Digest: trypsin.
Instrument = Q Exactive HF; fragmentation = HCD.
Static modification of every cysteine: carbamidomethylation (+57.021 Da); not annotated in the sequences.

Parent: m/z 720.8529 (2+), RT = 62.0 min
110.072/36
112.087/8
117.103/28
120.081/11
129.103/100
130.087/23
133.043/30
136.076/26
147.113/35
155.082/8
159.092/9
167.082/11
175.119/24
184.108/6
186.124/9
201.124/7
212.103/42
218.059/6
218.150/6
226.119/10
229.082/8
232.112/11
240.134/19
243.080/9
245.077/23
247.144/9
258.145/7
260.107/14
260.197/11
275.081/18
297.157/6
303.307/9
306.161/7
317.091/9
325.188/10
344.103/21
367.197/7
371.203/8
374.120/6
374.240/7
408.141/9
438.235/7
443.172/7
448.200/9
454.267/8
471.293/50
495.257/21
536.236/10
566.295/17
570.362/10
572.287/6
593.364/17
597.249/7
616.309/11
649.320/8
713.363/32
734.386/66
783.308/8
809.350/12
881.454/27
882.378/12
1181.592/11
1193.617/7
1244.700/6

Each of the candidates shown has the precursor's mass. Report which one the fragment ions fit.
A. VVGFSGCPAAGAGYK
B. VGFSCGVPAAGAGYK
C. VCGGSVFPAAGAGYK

Option: C; peptide: VCGGSVFPAAGAGYK. b and y ions matched: 6 for A, 6 for B and 9 for C.

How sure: 99%
Fragment annotation: y1-H2O 129.103; y8 734.386; y1 147.113; Imm-C(cam) 133.043; y9 881.454; Imm-Y 136.076; y1-NH3 130.087; y5 495.257; int PAA 240.134; int CGG 275.081; y6 566.295; b2 260.107; y13 1181.592; Imm-F 120.081; a2 232.112; y4 438.235; y3 367.197; b5-H2O 443.172; int PAAG 297.157
Apparently also in the isolation window: KYEDICPSTHNMDVPNIK, 3+, precursor 721.01. Ions: y2 260.197; y3 374.240; y4 471.293; b4 536.236; y5 570.362; b5 649.320; b6 809.350